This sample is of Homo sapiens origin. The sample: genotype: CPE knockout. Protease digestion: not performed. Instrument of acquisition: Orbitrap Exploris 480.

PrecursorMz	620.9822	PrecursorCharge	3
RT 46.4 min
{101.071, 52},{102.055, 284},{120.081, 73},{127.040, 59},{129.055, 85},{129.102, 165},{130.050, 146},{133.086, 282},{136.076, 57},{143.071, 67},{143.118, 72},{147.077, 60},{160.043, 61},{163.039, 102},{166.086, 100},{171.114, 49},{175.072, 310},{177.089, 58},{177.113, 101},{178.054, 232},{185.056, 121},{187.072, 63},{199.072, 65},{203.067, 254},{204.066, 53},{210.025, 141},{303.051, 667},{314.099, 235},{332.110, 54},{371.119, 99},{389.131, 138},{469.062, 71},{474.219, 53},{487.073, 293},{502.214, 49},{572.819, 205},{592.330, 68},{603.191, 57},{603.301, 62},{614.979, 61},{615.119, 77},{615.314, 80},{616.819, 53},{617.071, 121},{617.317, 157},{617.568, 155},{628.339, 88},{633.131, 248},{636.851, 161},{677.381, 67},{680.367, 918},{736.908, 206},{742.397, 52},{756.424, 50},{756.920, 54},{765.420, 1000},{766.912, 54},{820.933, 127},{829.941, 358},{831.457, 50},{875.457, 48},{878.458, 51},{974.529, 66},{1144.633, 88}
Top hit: DSEGLSQGLVDREKGLSA
Reliability: confident
Intensity explained: 55%
Bonds covered: 9 of 17
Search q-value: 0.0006
Source protein: Chromogranin-A (CHGA, P10645)
Neutral mass: 1859.925 Da
Marked peaks:
* 101.071 = immonium Q
* 102.055 = immonium E
* 143.118 = int(GL-CO)
* 171.114 = int(GL)
* 175.072 = a2+
* 177.089 = y2+
* 185.056 = b2-H2O+
* 187.072 = int(EG)
* 203.067 = b2+
* 314.099 = b3-H2O+
* 332.110 = b3+
* 371.119 = b4-H2O+
* 389.131 = b4+
* 474.219 = a5+
* 502.214 = b5+
* 572.819 = y11++
* 614.979 = parent-H2O+++
* 615.314 = parent-H2O+++ 13C
* 628.339 = y12-NH3++
* 636.851 = y12++
* 680.367 = y13++
* 736.908 = y14++
* 765.420 = y15++
* 820.933 = y16-H2O++
* 829.941 = y16++
* 875.457 = y8+
* 974.529 = y9+
* 1144.633 = y11+